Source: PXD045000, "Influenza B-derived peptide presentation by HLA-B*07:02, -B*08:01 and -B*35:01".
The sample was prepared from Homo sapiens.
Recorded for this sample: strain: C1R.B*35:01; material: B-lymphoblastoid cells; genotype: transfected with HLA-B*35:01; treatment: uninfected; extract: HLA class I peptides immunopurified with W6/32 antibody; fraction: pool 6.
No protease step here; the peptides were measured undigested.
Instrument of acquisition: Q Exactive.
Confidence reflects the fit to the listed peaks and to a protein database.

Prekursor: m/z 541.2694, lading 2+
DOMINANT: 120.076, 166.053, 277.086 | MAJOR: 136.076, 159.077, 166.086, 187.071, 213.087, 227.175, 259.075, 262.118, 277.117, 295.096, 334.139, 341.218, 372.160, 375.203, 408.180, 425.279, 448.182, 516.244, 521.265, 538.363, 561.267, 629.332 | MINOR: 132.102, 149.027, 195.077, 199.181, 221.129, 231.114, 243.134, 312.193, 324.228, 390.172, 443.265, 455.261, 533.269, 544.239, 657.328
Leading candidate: DAFNLLLEM[Oxidation]
Confidence: secure
Could also be: none
Modifications: oxidation on M9
Explained intensity: 57%
Backbone bonds with an ion: 7 of 8
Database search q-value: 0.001
Taxon: Homo sapiens
Precursor neutral mass: 1080.524 Da
Order taken from the database: D1-A2
What each peak is: 159.077 a2, 166.053 y1, 187.071 b2, 199.181 internal LL-CO, 227.175 internal LL, 243.134 internal LE, 262.118 internal FN, 277.086 y2-H2O, 295.096 y2, 334.139 b3, 341.218 internal NLL, 375.203 internal FNL, 390.172 y3-H2O, 408.180 y3, 448.182 b4, 521.265 y4, 533.269 a5, 544.239 b5-NH3, 561.267 b5, 657.328 b6-NH3